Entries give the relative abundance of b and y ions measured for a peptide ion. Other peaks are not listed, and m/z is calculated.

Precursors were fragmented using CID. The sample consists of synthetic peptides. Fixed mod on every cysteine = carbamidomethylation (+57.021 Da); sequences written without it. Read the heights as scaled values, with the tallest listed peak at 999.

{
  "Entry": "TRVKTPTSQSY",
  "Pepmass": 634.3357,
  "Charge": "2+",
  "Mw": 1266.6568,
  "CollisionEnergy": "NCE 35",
  "ions": [[182.081, 22, "y1"], [258.156, 166, "b2"], [269.113, 122, "y2"], [357.224, 100, "b3"], [392.737, 44, "b7^2"], [397.172, 55, "y3"], [436.253, 89, "b8^2"], [456.227, 67, "y8^2"], [484.204, 100, "y4"], [485.319, 810, "b4"], [500.283, 477, "b9^2"], [505.761, 33, "y9^2"], [543.799, 833, "b10^2"], [583.812, 89, "y10^2"], [585.251, 255, "y5"], [586.367, 611, "b5"], [682.304, 999, "y6"], [683.420, 255, "b6"], [783.352, 555, "y7"], [784.468, 300, "b7"], [871.500, 166, "b8"], [911.447, 111, "y8"], [999.558, 178, "b9"], [1010.515, 144, "y9"], [1086.590, 89, "b10"]]
}

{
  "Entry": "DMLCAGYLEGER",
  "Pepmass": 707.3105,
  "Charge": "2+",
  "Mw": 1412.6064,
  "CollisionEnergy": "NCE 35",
  "ions": [[247.075, 166, "b2"], [360.159, 166, "b3"], [361.183, 333, "y3"], [447.719, 55, "y8^2"], [490.226, 389, "y4"], [520.189, 166, "b4"], [527.735, 166, "y9^2"], [584.277, 860, "y10^2"], [591.227, 333, "b5"], [603.310, 583, "y5"], [648.248, 222, "b6"], [649.797, 361, "y11^2"], [766.373, 333, "y6"], [811.311, 333, "b7"], [823.394, 999, "y7"], [894.432, 749, "y8"], [924.395, 278, "b8"], [1053.438, 278, "b9"], [1054.462, 860, "y9"], [1110.459, 55, "b10"], [1167.546, 111, "y10"], [1239.502, 111, "b11"]]
}

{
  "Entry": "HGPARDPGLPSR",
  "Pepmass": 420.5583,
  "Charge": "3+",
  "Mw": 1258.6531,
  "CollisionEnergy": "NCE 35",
  "ions": [[175.119, 20, "y1"], [195.088, 180, "b2"], [260.143, 30, "b5^2"], [313.685, 10, "y6^2"], [317.656, 500, "b6^2"], [359.204, 90, "y3"], [394.694, 10, "b8^2"], [451.236, 80, "b9^2"], [484.767, 20, "y9^2"], [499.762, 10, "b10^2"], [529.309, 20, "y5"], [533.294, 829, "y10^2"], [543.278, 20, "b11^2"], [561.804, 999, "y11^2"], [626.362, 480, "y6"]]
}

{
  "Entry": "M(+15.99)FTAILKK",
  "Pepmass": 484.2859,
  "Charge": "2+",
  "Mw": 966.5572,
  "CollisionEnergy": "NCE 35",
  "ions": [[147.113, 90, "y1"], [275.208, 150, "y2"], [286.710, 20, "y5^2"], [295.111, 509, "b2"], [337.234, 20, "y6^2"], [388.292, 260, "y3"], [396.159, 140, "b3"], [410.768, 60, "y7^2"], [411.233, 70, "b7^2"], [467.196, 260, "b4"], [501.376, 140, "y4"], [572.413, 410, "y5"], [580.280, 200, "b5"], [673.461, 999, "y6"], [693.364, 180, "b6"], [820.529, 150, "y7"], [821.459, 130, "b7"]]
}

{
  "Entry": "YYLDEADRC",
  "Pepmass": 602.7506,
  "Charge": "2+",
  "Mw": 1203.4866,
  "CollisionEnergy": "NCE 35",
  "ions": [[179.048, 20, "y1"], [325.632, 10, "y5^2"], [327.134, 390, "b2"], [335.150, 70, "y2"], [439.687, 40, "y7^2"], [440.218, 150, "b3"], [450.177, 150, "y3"], [513.730, 20, "b8^2"], [521.214, 240, "y4"], [555.245, 110, "b4"], [650.256, 180, "y5"], [684.288, 80, "b5"], [755.325, 50, "b6"], [765.283, 559, "y6"], [870.352, 50, "b7"], [878.367, 999, "y7"], [1026.453, 160, "b8"], [1041.431, 40, "y8"]]
}

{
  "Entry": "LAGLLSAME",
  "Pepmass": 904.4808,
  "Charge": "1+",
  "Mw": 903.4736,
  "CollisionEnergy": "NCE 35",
  "ions": [[279.101, 20, "y2"], [355.234, 70, "b4"], [437.170, 40, "y4"], [468.318, 210, "b5"], [550.254, 130, "y5"], [555.350, 150, "b6"], [626.387, 999, "b7"], [663.338, 50, "y6"], [720.360, 140, "y7"], [757.428, 679, "b8"], [791.397, 40, "y8"]]
}

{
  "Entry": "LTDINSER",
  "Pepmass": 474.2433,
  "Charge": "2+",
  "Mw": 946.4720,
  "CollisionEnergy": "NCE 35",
  "ions": [[175.119, 30, "y1"], [215.139, 300, "b2"], [304.162, 30, "y2"], [330.166, 130, "b3"], [367.177, 30, "y6^2"], [391.194, 120, "y3"], [417.701, 60, "y7^2"], [443.250, 160, "b4"], [505.237, 410, "y4"], [557.293, 30, "b5"], [618.321, 200, "y5"], [733.348, 999, "y6"], [834.395, 140, "y7"]]
}

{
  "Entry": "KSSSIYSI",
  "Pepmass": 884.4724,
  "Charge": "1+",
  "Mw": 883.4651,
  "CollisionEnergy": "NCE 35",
  "ions": [[303.166, 30, "b3"], [382.197, 70, "y3"], [390.198, 30, "b4"], [495.281, 10, "y4"], [503.282, 589, "b5"], [582.313, 10, "y5"], [666.346, 999, "b6"], [669.345, 40, "y6"], [753.378, 799, "b7"], [756.377, 70, "y7"]]
}